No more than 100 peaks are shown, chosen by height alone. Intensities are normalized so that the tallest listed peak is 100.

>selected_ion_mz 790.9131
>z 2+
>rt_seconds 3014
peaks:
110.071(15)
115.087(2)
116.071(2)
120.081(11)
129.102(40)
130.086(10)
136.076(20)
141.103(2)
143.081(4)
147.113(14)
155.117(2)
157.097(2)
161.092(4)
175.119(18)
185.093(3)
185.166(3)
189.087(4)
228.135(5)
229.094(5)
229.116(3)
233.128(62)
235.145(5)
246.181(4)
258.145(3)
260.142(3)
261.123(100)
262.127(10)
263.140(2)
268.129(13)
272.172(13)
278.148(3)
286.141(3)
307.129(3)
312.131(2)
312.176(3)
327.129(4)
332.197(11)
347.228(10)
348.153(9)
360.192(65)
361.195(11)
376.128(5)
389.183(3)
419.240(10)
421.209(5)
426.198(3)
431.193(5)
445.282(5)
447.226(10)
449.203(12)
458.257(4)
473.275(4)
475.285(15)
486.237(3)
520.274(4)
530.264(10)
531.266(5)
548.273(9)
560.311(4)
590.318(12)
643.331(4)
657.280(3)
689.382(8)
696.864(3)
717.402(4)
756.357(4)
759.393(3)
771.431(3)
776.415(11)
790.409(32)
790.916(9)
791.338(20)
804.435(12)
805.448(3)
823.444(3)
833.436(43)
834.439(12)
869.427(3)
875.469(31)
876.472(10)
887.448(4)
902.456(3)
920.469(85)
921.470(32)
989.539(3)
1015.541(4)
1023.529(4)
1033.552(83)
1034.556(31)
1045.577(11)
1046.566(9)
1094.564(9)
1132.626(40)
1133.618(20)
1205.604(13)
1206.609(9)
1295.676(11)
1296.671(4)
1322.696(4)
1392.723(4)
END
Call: TSPYVISGSVDQTVK
Conf.: confident, 99%
Mods: none; Elemental formula: C69H113N17O25; Monoisotopic mass: 1579.8094 Da; Mass error: +1.5 ppm; Bonds covered: 13 of 14; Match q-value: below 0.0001; Source protein: Lissencephaly-1 homolog (DPMN_033976, A0A9D4M714); Position in protein: 388-402; Protein's organism: Dreissena polymorpha; Residues the ladder does not order: T1-S2
Peak identities: y1 (147.113), y2 (246.181), y3 (347.228), y4 (475.285), y5 (590.318), y6 (689.382), y7 (776.415), y8 (833.436), y9 (920.469), y10 (1033.552), y11 (1132.626), y12 (1295.676), y13 (1392.723), y13++ (696.864), b2 (189.087), b3 (286.141), b4 (449.203), b5 (548.273), y1-H2O (129.102), y1-NH3 (130.086), y4-NH3 (458.257), y7-NH3 (759.393), y9-H2O (902.456), y10-H2O (1015.541), b3-H2O (268.129), b4-H2O (431.193), b5-H2O (530.264), a2 (161.092), a3 (258.145), a4 (421.209), a5 (520.274), parent++ (790.916), int. SP-CO (157.097), int. SP (185.093), int. PY-CO (233.128), int. YV-CO (235.145), int. PY (261.123), int. YV (263.140), int. SPY (348.153), int. PYV (360.192), int. SPYV (447.226), int. PYVI (473.275), int. PYVIS (560.311), imm. Y (136.076), int. PY 13C (262.127), int. PYV 13C (361.195), b5-H2O 13C (531.266), y8 13C (834.439), y9 13C (921.470), y10 13C (1034.556), y12 13C (1296.671)

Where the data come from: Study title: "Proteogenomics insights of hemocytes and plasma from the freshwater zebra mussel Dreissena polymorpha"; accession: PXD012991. Taxon: Dreissena polymorpha. The digesting enzyme was trypsin. Spectra from Q Exactive.